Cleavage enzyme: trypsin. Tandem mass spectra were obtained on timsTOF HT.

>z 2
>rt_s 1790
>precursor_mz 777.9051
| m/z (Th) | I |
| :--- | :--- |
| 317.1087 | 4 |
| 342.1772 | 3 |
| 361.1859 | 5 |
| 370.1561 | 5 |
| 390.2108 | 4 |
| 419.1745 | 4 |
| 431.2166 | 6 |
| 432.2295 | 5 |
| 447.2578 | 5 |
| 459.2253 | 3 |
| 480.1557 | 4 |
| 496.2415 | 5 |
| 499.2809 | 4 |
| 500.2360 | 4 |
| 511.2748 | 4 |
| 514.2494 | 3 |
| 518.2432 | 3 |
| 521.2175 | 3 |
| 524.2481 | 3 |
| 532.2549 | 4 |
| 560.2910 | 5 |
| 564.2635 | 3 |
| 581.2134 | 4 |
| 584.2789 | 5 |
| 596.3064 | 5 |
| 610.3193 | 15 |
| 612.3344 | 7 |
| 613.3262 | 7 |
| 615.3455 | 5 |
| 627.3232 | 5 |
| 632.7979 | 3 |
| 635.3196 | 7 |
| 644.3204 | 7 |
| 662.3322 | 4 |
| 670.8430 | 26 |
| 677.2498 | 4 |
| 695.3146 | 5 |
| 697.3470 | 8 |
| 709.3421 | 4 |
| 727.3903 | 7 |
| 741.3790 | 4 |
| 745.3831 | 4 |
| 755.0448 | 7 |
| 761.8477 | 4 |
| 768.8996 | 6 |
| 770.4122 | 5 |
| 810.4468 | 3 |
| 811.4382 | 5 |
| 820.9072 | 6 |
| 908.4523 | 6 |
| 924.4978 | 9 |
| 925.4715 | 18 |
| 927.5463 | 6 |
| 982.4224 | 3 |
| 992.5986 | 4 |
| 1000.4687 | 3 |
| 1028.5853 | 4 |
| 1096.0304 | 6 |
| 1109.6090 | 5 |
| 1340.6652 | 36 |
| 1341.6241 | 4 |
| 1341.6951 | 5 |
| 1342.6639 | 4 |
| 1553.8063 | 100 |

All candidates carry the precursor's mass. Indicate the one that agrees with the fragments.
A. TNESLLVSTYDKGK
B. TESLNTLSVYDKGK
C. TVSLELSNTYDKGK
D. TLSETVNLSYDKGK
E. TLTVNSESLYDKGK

It is D, TLSETVNLSYDKGK.

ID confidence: almost certain, 99%
Peak identities: {"431.22": "b4", "447.26": "y4", "514.25": "b5-18", "532.25": "b5", "610.32": "y5", "613.33": "b6-18", "627.32": "y11^2", "662.33": "y12-17^2", "670.84": "y12^2", "697.35": "y6", "727.39": "y13^2", "745.38": "b7", "768.90": "p-18^2", "810.45": "y7", "1340.67": "y12"}